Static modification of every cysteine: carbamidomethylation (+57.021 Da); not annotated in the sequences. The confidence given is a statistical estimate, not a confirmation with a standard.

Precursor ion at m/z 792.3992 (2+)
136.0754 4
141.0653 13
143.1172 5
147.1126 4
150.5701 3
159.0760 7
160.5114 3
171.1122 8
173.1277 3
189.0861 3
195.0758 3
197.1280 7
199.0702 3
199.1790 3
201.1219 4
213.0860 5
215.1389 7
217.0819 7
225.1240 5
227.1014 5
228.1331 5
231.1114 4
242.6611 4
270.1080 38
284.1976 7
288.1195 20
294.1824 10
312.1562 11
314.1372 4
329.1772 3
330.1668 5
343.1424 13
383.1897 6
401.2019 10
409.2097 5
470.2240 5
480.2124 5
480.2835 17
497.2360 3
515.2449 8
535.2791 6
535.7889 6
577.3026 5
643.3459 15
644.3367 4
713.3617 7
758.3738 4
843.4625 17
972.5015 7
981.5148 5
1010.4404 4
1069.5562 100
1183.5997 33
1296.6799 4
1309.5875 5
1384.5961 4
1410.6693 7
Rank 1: ASELNPESIYSVFK [high]
PTMs: none
Formula: C72H110N16O24
Explained intensity: 72%
Bonds covered: 10 of 13
Organism: Homo sapiens
Precursor neutral mass: 1582.784 Da
Residues whose order the peaks leave open: A1-S2, S8-I9, S11-V12
Fragment matches:
136.0754 4 immonium Y
141.0653 13 b2-H2O
143.1172 5 ?
147.1126 4 y1
150.5701 3 ?
159.0760 7 b2
160.5114 3 ?
171.1122 8 ?
173.1277 3 int. SI-CO
189.0861 3 int. SE-CO
195.0758 3 ?
197.1280 7 ?
199.0702 3 int. SE-H2O
199.1790 3 ?
201.1219 4 int. SI
213.0860 5 ?
215.1389 7 ?
217.0819 7 int. SE
225.1240 5 ?
227.1014 5 int. PE
228.1331 5 int. LN
231.1114 4 ?
242.6611 4 ?
270.1080 38 b3-H2O
284.1976 7 ?
288.1195 20 b3
294.1824 10 y2
312.1562 11 int. SEL-H2O
314.1372 4 ?
329.1772 3 ?
330.1668 5 int. SEL
343.1424 13 ?
383.1897 6 b4-H2O
401.2019 10 b4
409.2097 5 ?
470.2240 5 ?
480.2124 5 ?
480.2835 17 y4
497.2360 3 b5-H2O
515.2449 8 b5
535.2791 6 y9++
535.7889 6 ?
577.3026 5 ?
643.3459 15 y5
644.3367 4 ?
713.3617 7 y12++
758.3738 4 ?
843.4625 17 y7
972.5015 7 y8
981.5148 5 ?
1010.4404 4 ?
1069.5562 100 y9
1183.5997 33 y10
1296.6799 4 y11
1309.5875 5 ?
1384.5961 4 ?
1410.6693 7 ?

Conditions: Sample species: Homo sapiens. The sample: material: retinal pigment epithelium, organelle-enriched fraction; clinical group: no AMD (Minnesota Grading System stage 1). Cleavage enzyme: trypsin. Instrument: Orbitrap Fusion Lumos.